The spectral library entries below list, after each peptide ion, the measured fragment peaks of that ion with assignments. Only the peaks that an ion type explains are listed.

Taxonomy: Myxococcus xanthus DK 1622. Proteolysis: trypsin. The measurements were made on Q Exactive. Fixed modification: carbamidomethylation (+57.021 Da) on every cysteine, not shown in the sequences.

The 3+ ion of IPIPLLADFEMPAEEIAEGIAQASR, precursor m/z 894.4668
185.129(9) <int LA>|211.144(10) <b2>|242.150(9) <int GIA>|259.093(19) <int EE>
262.152(10) <y2>|298.140(72) <int PAE>|333.188(21) <y3>|427.183(82) <int PAEE>
429.181(8) <int EMPA>|461.250(31) <y4>|532.283(54) <y5>|645.362(24) <y6>
702.388(85) <y7>|831.432(58) <y8>|902.470(100) <y9>|1015.556(29) <y10>
1109.620(51) <b10>|1127.583(21) <y11-NH3>|1144.603(20) <y11>|1240.666(91) <b11>
1441.735(18) <y14>
Assignment confidence: 99%

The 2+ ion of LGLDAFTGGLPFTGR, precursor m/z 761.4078
120.081(23) <Imm-F>|171.113(27) <b2>|175.119(17) <y1>|229.118(18) <int LD>
286.140(28) <int GLD>|357.176(26) <int GLDA>|399.224(21) <b4>|577.309(63) <y5>
747.413(24) <y7>|804.437(74) <y8>|905.483(100) <y9>|1052.554(79) <y10>
1123.595(43) <y11>|1238.627(32) <y12>
Assignment confidence: 99%

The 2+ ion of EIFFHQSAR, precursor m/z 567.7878
84.045(29) <Imm-E-H2O>|86.097(100) <Imm-L/I>|101.071(40) <Imm-Q>|102.055(16) <a1>
110.072(48) <Imm-H>|120.081(80) <Imm-F>|175.119(52) <y1>|215.139(61) <a2>
243.134(15) <b2>|299.657(37) <y5^2+>|333.186(14) <y3>|373.190(20) <y6^2+>
461.247(21) <y4>|598.304(32) <y5>|745.373(24) <y6>|892.448(33) <y7>
Assignment confidence: 99%

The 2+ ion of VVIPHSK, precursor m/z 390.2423
70.066(14) <Imm-P>|72.082(100) <Imm-V>|84.081(9) <Imm-K-NH3>|86.097(58) <Imm-L/I>
110.072(10) <Imm-H>|129.102(8) <y1-H2O>|130.087(4) <y1-NH3>|147.113(9) <y1>
171.149(59) <a2>|199.144(36) <b2>|225.098(7) <int HS>|234.145(6) <y2>
235.119(21) <int PH>|353.193(6) <y3-H2O>|371.204(16) <y3>|468.256(30) <y4>
563.333(4) <y5-H2O>|581.341(12) <y5>|680.415(4) <y6>
Assignment confidence: 99%

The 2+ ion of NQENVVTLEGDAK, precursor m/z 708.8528
102.056(11) <Imm-E>|129.102(32) <y1-H2O>|130.086(11) <y1-NH3>|147.113(18) <y1>
218.150(38) <y2>|226.082(78) <b2-NH3>|243.109(92) <b2>|244.093(13) <int EN>
355.124(22) <b3-NH3>|372.151(39) <b3>|390.198(37) <y4>|469.168(18) <b4-NH3>
486.194(20) <b4>|519.237(33) <y5>|568.235(11) <b5-NH3>|585.262(18) <b5>
632.326(35) <y6>|733.373(88) <y7>|832.439(100) <y8>|931.506(24) <y9>
1045.549(49) <y10>|1156.578(12) <y11-H2O>|1174.595(56) <y11>
Assignment confidence: 99%